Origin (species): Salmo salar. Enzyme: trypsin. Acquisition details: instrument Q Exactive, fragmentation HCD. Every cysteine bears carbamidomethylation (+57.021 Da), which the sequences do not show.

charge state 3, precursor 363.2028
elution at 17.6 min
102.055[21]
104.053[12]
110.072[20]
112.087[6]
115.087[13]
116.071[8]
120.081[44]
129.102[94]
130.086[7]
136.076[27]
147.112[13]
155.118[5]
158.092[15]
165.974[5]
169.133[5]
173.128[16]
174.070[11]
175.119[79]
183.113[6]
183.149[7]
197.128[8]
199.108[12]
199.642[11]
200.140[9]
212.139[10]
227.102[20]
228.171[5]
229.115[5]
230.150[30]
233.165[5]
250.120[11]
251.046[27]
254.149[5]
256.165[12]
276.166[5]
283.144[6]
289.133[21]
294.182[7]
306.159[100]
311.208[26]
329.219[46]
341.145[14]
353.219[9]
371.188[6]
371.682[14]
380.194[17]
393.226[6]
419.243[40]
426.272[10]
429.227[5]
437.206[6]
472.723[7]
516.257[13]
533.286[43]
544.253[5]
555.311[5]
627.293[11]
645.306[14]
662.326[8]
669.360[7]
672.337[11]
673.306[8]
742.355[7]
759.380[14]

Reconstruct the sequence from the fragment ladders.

The precursor has m/z 363.2028 and charge 3+, which gives a neutral mass of 1086.587 Da.

y series from the C-terminal end, starting value H2O + H+ (19.018):
y1 175.119: +156.101 = R
y2 306.159: +131.040 = M
y3 419.243: +113.084 = L/I
y4 533.286: +114.043 = N
y5 662.326: +129.040 = E
y6 759.380: +97.054 = P
End of the y ladder to MH+: 328.21 = unidentified residues

b ladder from the N-terminus, baseline proton = 1.007:
b2 230.150: +229.143 = a gap that may be K + T (this step gives no order)
b3 329.219: +99.069 = V
b4 426.272: +97.053 = P
b5 555.311: +129.039 = E
b6 669.360: +114.049 = N
How far from the last b ion to MH+ minus water? 400.22 = unidentified residues

These steps get as far as [229.143]VPENLMR, leaving the gaps open. Any L could be I.

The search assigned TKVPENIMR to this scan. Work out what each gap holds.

229.143 Da is TK, whose residues add up to 229.143.
Total: 1086.586 Da calculated, 1086.587 Da from the precursor.

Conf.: 98%
Labelled peaks:
mz,ion
306.16,y2
175.12,y1
329.22,b3
533.29,y4
419.24,y3
230.15,b2
311.21,b3-H2O
289.13,y2-NH3
102.06,E immonium
227.10,internal-PE
380.19,y6++
158.09,y1-NH3
341.15,internal-PEN
371.68,y6-NH3++
645.31,y5-NH3
759.38,y6
516.26,y4-NH3
104.05,M immonium
199.11,internal-PE-CO
212.14,b2-H2O
426.27,b4
662.33,y5
197.13,internal-VP
742.36,y6-NH3
669.36,b6
112.09,R-NH3 immonium
371.19,y6-H2O++
555.31,b5
169.13,internal-VP-CO
228.17,internal-KV